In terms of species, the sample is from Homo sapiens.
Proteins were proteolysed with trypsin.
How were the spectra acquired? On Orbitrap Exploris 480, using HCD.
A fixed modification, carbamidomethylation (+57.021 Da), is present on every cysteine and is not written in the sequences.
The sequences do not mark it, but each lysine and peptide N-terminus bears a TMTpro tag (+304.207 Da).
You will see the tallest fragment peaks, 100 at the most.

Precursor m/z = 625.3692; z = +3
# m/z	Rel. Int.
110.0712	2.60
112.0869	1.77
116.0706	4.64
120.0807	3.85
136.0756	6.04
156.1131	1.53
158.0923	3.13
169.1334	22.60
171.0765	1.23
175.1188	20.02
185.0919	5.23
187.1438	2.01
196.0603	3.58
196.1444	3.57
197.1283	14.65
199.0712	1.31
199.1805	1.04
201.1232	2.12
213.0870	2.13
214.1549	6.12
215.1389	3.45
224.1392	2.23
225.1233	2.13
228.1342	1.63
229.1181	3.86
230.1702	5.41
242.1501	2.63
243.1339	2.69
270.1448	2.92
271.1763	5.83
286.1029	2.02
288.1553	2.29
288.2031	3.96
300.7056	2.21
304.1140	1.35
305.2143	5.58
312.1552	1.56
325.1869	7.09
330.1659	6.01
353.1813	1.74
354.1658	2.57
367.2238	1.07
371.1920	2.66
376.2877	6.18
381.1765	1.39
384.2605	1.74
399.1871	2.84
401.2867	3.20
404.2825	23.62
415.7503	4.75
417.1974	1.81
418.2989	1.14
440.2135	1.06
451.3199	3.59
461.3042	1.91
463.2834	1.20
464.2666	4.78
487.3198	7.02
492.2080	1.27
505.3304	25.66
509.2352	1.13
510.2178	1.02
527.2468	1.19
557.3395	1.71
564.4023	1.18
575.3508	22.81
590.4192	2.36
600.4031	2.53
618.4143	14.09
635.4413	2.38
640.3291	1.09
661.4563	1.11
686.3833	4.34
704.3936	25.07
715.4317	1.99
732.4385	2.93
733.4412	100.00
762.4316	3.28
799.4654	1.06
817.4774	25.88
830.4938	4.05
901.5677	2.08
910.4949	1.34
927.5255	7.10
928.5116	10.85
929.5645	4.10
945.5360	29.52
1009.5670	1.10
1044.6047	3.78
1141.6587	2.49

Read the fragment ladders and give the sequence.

Precursor: m/z 625.3692; charge: 3+; neutral mass: 1873.086 Da.

y series | from C-terminus | start H2O + H+ (19.018):
y1 175.1188: +156.1010 = R
y2 288.2031: +113.0843 = L/I
y3 401.2867: +113.0836 = L/I
y5 575.3508: +174.0641 = possibly S + S
y6 704.3936: +129.0428 = E
y7 817.4774: +113.0838 = L/I
y8 945.5360: +128.0586 = Q
y9 1044.6047: +99.0687 = V
y10 1141.6587: +97.0540 = P
From the last y ion up to MH+: 732.43 = a stretch of undetermined residues

b ladder from the N-terminus, baseline proton = 1.007:
b1 404.2825: +403.2752 = V with the terminal +304.21
b2 505.3304: +101.0479 = T
b3 618.4143: +113.0839 = L/I
b4 733.4412: +115.0269 = D
b5 830.4938: +97.0526 = P
b6 929.5645: +99.0707 = V

Together the steps give VTLDPVQLE{174.0641}LLR, with each open stretch written as its mass. Mass does not tell L from I, so L stands for either.

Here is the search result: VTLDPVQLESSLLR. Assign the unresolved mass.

- SS: calculated 174.064, observed 174.0641
Whole peptide: calculated 1873.085 Da, measured 1873.086.

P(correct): 99%
Fragment matches: y1 = 175.1188, y2 = 288.2031, y3 = 401.2867, y5 = 575.3508, y6 = 704.3936, y7 = 817.4774, y8 = 945.5360, y9 = 1044.6047, y10 = 1141.6587, b1 = 404.2825, b2 = 505.3304, b3 = 618.4143, b4 = 733.4412, b5 = 830.4938, b6 = 929.5645, y1-17 = 158.0923, y2-17 = 271.1763, y3-17 = 384.2605, y5-18 = 557.3395, y6-18 = 686.3833, y7-18 = 799.4654, y8-18 = 927.5255, y8-17 = 928.5116, y8-18^2 = 464.2666, b2-18 = 487.3198, b3-18 = 600.4031, b4-18 = 715.4317, a1 = 376.2877, a3 = 590.4192, a6 = 901.5677, PV-28 internal = 169.1334, DP-28 internal = 185.0919, TL-28 internal = 187.1438, PV internal = 197.1283, SL internal = 201.1232, DP internal = 213.0870, QL-28 internal = 214.1549, TL internal = 215.1389, LE-18 internal = 225.1233, VQ internal = 228.1342, LD internal = 229.1181, QL internal = 242.1501, LE internal = 243.1339, SSL-18 internal = 270.1448, ESS-18 internal = 286.1029, SSL internal = 288.1553, ESS internal = 304.1140, DPV internal = 312.1552, PVQ internal = 325.1869, TLD internal = 330.1659, QLE-18 internal = 353.1813, QLE internal = 371.1920, LESS internal = 417.1974, DPVQ internal = 440.2135, imm(R-17) = 112.0869, whole tag = 305.2143